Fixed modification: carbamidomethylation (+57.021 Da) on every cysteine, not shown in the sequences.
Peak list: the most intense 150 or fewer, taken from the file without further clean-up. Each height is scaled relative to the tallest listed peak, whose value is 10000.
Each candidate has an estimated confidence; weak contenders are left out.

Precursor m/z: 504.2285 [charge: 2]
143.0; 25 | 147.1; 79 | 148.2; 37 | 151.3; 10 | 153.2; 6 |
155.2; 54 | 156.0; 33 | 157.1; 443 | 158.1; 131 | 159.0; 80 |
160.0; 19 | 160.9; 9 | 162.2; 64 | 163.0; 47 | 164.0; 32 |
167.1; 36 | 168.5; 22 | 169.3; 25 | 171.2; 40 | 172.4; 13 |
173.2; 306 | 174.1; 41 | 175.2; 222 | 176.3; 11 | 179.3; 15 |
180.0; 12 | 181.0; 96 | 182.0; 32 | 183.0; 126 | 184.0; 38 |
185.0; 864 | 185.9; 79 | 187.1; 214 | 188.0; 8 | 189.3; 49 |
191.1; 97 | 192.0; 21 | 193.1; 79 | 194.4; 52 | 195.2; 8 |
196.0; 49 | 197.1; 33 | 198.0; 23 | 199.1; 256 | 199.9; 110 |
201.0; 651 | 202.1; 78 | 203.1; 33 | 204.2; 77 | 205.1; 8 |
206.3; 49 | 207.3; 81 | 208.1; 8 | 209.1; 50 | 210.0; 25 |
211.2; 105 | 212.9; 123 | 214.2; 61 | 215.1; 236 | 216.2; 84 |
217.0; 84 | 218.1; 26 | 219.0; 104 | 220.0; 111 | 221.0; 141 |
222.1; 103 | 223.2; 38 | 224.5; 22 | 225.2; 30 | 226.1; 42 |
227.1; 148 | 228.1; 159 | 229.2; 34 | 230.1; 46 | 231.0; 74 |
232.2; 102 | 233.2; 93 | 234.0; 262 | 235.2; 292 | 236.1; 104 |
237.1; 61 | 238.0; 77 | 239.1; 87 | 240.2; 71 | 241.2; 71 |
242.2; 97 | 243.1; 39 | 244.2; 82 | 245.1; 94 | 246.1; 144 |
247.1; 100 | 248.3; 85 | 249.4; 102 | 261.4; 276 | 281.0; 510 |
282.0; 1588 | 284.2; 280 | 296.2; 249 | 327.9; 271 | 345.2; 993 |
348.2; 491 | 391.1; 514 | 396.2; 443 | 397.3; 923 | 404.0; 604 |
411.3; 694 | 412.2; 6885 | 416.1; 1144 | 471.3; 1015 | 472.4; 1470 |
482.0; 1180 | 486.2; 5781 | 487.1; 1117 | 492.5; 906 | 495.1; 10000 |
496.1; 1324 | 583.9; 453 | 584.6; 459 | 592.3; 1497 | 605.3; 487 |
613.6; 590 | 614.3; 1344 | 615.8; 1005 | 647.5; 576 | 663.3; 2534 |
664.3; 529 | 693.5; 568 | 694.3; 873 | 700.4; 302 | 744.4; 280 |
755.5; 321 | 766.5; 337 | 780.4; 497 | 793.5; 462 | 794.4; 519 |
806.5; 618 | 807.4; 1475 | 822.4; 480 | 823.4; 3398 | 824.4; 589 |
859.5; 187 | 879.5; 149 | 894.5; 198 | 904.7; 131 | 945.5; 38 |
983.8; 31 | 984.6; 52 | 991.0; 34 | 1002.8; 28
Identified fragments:
| m/z | ion |
|---|---|
| 348.2 | y2 |
| 592.3 | y4 |
| 663.3 | y5 |
| 823.4 | y6 |
| 412.2 | y6++ |
| 345.2 | b3 |
| 185.0 | y1 or b2 |
| 495.1 | parent-H2O++ |
| 664.3 | y5 isotope |
| 824.4 | y6 isotope |
Candidate: ALCADEYR(+10.01)
Posterior probability: 95%
Also possible: none in contention
Elemental formula: C35[13C]6H64N8[15N]4O15S
Precursor error: +0.7 ppm
Matched intensity: 41%
Cleavages seen: 4 of 7
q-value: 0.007
Source protein: Insulin receptor substrate 4 (IRS4, O14654)
Residues: 330-337
Taxon: Homo sapiens
Neutral mass: 1006.442 Da
Order not shown by the fragments: A1-L2, D5-E6, Y7-R8

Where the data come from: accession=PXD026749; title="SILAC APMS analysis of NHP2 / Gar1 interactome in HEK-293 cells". Sample origin: Homo sapiens. The digest was prepared with trypsin. The mass spectrometer was LTQ Orbitrap Elite. Fragment m/z values are accurate only to about 0.5.